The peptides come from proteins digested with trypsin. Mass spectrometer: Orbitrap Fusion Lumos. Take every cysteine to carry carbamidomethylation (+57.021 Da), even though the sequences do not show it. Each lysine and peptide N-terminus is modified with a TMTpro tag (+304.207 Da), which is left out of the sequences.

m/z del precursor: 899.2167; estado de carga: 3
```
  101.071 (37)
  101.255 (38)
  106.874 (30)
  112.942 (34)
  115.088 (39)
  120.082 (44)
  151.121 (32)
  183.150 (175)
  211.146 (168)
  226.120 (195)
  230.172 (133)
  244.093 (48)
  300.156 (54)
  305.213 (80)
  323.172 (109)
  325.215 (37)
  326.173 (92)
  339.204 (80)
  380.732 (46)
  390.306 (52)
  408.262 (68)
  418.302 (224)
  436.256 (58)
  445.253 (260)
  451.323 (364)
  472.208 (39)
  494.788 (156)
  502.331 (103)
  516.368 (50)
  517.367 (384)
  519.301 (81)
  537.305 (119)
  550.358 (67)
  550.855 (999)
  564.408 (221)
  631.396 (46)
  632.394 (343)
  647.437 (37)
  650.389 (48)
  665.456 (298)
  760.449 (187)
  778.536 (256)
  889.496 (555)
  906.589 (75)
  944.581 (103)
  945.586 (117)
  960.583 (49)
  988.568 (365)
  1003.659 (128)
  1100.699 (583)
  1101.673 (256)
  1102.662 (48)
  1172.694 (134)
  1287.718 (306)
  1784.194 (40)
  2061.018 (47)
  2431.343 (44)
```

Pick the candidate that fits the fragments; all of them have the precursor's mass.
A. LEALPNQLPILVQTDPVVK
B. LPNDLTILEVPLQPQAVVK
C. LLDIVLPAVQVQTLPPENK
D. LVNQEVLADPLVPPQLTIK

D - LVNQEVLADPLVPPQLTIK. The b and y ions that match come to 2 for A, 2 for B, 3 for C and 11 for D.

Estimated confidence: very likely, 90%
Competing matches: LVNEQVLADPLVPPQLTIK: long shot, 10%
Peak annotations (top candidate): 550.855: y7++; 1100.699: y7; 517.367: b2; 451.323: y1; 665.456: y3; 778.536: y4; 418.302: b1; 564.408: y2; 226.120: int PQ; 183.150: int PL-CO; 211.146: int PL; 1003.659: y6; 537.305: int PPQLT; 323.172: int PPQ; 502.331: y6++; 326.173: int DPL; 339.204: int PQL; 906.589: y5; 436.256: int PPQL; 300.156: int LAD; 390.306: a1; 960.583: y15-NH3++; 650.389: int PPQLTI; 101.071: Q immonium; 647.437: y3-H2O